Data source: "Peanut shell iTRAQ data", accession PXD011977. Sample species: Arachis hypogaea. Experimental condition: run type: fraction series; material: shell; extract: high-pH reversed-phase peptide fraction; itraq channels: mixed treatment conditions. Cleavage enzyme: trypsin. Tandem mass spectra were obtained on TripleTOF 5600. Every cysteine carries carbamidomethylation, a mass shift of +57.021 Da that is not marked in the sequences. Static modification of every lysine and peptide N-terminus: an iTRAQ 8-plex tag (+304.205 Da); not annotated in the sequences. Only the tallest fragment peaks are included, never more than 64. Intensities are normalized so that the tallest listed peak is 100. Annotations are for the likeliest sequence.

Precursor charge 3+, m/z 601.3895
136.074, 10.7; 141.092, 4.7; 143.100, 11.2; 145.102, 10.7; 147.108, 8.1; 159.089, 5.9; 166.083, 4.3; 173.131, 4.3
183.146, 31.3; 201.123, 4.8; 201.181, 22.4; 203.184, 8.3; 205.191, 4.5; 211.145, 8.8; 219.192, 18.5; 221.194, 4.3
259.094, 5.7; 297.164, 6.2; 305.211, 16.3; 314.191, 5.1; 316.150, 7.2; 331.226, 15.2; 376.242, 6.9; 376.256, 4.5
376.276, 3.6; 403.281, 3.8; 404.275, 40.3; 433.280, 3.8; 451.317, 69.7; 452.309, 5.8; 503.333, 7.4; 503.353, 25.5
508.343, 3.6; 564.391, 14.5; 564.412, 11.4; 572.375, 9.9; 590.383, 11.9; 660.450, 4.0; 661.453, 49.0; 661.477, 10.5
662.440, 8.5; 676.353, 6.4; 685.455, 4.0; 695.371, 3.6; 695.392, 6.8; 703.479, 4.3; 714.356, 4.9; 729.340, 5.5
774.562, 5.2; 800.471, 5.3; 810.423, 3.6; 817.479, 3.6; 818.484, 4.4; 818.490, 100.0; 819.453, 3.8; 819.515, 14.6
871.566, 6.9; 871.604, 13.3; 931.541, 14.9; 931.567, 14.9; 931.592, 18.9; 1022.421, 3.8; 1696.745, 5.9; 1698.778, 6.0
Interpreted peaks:
m/z 451.317: y1
m/z 564.412: y2
m/z 661.453: y3
m/z 331.226: y3^2
m/z 871.604: y5
m/z 404.275: b1
m/z 503.353: b2
m/z 590.383: b3
m/z 703.479: b4
m/z 818.490: b5
m/z 931.567: b6
m/z 572.375: b3-18
m/z 685.455: b4-18
m/z 800.471: b5-18
m/z 201.123: int. SL
m/z 211.145: int. IP
m/z 316.150: int. SLD
m/z 305.211: whole tag
Rank 1: VVSLDIPLPLK (prob. 0.99)
Modifications: only the fixed ones; Monoisotopic mass: 1801.1538 Da; Matched intensity: 53%; Observed mass: 1801.147 Da